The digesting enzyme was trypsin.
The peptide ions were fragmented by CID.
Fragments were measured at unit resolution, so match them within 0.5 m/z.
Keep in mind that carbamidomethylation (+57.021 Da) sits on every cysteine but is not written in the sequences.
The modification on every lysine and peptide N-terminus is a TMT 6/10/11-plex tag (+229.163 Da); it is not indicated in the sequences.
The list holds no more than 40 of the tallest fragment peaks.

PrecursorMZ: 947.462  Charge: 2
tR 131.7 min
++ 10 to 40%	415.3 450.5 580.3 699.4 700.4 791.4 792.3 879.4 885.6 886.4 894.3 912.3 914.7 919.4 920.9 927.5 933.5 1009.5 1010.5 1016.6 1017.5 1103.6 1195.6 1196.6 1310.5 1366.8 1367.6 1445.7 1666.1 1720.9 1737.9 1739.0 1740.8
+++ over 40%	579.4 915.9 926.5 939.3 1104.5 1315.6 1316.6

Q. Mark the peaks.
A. 450.5 y3+ +FQR; 579.4 y4+ +E; 791.4 y6+ +PD; 1009.5 y8+ +MS; 1195.6 y9+ +W; 1366.8 y11+ +GN; 415.3 b2+ +GQ; 699.4 b5+ +LGN; 885.6 b6+ +W; 1016.6 b7+ +M; 1103.6 b8+ +S; 1315.6 b10+ +PD; 939.3 p-NH3++; 580.3 y4+ M+1; 792.3 y6+ M+1; 1010.5 y8+ M+1; 1017.5 b7+ M+1

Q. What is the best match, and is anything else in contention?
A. GQLGNWMSPDEFQR
Estimated confidence: 0.99
Other possibilities: none in contention

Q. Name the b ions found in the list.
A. b2, b5, b6, b7, b8 and b10.